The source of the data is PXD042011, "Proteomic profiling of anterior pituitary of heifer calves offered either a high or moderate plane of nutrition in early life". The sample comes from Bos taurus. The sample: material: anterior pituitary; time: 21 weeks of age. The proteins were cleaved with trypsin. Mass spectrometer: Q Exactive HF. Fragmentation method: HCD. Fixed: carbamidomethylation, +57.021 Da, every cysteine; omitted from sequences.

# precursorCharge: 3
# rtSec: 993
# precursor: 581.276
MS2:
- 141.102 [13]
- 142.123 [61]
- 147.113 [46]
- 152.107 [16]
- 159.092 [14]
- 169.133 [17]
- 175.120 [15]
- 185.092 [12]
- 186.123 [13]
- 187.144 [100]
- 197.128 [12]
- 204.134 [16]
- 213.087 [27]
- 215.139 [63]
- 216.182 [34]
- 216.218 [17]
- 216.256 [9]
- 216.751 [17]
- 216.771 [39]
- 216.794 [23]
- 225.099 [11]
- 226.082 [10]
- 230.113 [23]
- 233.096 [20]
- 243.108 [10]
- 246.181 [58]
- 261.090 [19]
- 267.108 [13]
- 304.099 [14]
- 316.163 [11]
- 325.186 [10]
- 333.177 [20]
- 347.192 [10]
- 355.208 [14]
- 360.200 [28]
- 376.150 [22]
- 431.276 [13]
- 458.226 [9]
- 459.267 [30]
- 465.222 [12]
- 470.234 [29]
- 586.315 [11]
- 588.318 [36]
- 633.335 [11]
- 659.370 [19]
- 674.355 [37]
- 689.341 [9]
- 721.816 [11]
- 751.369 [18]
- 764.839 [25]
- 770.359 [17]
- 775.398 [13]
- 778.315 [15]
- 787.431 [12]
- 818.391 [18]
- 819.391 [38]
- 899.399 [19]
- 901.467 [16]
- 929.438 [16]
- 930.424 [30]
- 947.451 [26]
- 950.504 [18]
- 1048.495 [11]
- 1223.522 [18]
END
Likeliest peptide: KTAGIDEQENWHEGK
Assignment confidence: 90%
Modifications: none; Chemical formula: C74H112N22O27; Matched intensity: 13%; Measured neutral mass: 1740.806 Da; Stretches of unproven order: K1-D6, E7-Q8, N10-W11
Ions assigned:
- y1, 147.11
- y4, 470.23
- y3, 333.18
- y7, 899.40
- y6, 770.36
- y2, 204.13
- immonium W, 159.09
- y2-H2O, 186.12
- b6, 586.32